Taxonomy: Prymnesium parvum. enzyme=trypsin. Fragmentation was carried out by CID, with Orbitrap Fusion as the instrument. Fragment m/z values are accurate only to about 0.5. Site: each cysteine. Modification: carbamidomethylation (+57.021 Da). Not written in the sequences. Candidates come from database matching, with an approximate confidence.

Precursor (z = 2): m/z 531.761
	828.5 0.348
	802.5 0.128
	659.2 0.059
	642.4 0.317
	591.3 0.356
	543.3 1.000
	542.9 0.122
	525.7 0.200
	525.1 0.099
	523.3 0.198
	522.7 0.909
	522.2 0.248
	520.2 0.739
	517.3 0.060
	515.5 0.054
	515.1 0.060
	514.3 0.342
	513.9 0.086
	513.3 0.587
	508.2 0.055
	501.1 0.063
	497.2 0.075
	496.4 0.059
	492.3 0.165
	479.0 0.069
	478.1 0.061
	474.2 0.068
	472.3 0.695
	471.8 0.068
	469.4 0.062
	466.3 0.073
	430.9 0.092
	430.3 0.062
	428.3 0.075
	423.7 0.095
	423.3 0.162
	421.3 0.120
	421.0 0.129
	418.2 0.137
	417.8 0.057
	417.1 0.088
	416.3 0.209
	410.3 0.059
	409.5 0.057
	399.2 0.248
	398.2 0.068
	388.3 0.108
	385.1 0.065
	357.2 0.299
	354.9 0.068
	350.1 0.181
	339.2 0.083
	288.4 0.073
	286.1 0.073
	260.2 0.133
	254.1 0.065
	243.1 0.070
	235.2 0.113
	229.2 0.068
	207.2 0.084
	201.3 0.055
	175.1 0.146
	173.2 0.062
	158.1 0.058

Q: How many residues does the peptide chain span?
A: A total of 10 residues.

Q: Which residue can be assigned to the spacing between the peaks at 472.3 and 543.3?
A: Observed 71.0, residue mass 71.0, matched to alanine (A).

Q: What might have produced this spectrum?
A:
1) AYDAVAPAER - 99%

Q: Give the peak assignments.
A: 543.3 y5, 522.7 precursor-18^2+, 520.2 b5, 472.3 y4, 591.3 b6, 828.5 y8, 642.4 y6, 357.2 y3-18 or y7^2+, 350.1 b3, 492.3 a5, 175.1 y1, 421.3 b4, 235.2 b2, 207.2 a2, 286.1 y2-18, 496.4 y9^2+, 158.1 y1-17

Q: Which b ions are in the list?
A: b2, b3, b4, b5 and b6.

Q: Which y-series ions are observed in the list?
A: y1, y4, y5, y6, y8 and y9.